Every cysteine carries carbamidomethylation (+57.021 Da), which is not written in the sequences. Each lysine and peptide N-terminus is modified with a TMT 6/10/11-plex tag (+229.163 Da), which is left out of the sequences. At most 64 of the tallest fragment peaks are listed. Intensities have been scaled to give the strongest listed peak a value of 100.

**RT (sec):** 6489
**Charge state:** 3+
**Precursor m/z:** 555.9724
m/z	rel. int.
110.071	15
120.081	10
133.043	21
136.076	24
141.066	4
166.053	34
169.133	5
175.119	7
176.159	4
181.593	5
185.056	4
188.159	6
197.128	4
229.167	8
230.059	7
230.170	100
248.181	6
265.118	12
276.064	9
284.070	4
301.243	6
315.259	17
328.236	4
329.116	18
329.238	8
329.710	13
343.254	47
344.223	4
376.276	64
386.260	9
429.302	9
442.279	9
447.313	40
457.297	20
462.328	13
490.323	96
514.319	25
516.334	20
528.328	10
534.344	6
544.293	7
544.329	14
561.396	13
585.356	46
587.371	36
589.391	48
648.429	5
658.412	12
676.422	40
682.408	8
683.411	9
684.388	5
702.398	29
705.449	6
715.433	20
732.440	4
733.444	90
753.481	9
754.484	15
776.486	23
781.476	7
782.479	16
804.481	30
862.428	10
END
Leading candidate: LFVSGACDAS[Dehydrated]AK [highly likely, 85%]
Bond coverage: 11 of 11
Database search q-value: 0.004
From protein: Guanine nucleotide binding protein (G protein), beta polypeptide 1 (GNB1, A0A0B8RZJ8)
Protein positions: 198-209
Order not shown by the fragments: none
Fragment matches:
  120.081 immonium F
  133.043 immonium C(cam)
  141.066 internal AS[Dehydrated]
  230.170 whole tag
  276.064 internal CD
  315.259 a1
  343.254 b1
  376.276 y1
  429.302 y2-H2O
  447.313 y2
  462.328 a2
  490.323 b2
  516.334 y3
  561.396 a3
  587.371 y4
  589.391 b3
  648.429 a4
  658.412 b4-H2O
  676.422 b4
  684.388 y5-H2O
  702.398 y5
  705.449 a5
  715.433 b5-H2O
  733.444 b5
  776.486 a6
  804.481 b6
  862.428 y6

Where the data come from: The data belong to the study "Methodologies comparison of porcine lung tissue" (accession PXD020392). The sample under study is from Sus scrofa domesticus. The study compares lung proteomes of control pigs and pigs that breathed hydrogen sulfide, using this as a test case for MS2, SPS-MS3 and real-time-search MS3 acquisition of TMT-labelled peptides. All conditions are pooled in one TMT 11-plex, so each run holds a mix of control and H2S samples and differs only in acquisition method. Recorded for this sample: material: lung tissue; tmt mix: control and hydrogen sulfide inhalation lung samples; fraction: fraction 4. Digestion enzyme: trypsin. Acquisition: HCD on Orbitrap Fusion Lumos.